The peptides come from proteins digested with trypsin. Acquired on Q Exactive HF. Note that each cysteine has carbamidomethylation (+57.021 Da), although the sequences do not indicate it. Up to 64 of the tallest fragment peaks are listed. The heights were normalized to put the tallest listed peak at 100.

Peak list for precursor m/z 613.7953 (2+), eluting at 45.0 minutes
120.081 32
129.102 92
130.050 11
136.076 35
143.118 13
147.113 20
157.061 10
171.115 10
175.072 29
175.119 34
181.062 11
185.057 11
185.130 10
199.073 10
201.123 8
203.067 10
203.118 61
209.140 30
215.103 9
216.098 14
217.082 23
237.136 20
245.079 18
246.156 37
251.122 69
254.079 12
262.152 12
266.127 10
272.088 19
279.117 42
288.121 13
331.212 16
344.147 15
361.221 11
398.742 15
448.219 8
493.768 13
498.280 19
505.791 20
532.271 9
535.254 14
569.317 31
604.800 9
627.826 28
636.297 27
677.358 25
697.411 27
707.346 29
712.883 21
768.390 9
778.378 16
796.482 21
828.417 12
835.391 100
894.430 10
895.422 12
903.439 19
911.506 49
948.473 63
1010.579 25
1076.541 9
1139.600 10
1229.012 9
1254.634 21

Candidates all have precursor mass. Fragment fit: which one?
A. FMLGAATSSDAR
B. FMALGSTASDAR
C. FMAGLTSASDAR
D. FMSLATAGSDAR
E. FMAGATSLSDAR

Answer: A
b and y ions matched: 9 for A, 5 for B, 5 for C, 5 for D and 5 for E.

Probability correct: 0.99
Identified fragments: 175.12: y1+; 246.16: y2+; 448.22: y4+; 535.25: y5+; 636.30: y6+; 778.38: y8+; 835.39: y9+; 948.47: y10+; 279.12: b2+; 251.12: a2+; 604.80: precursor-H2O++; 120.08: F immonium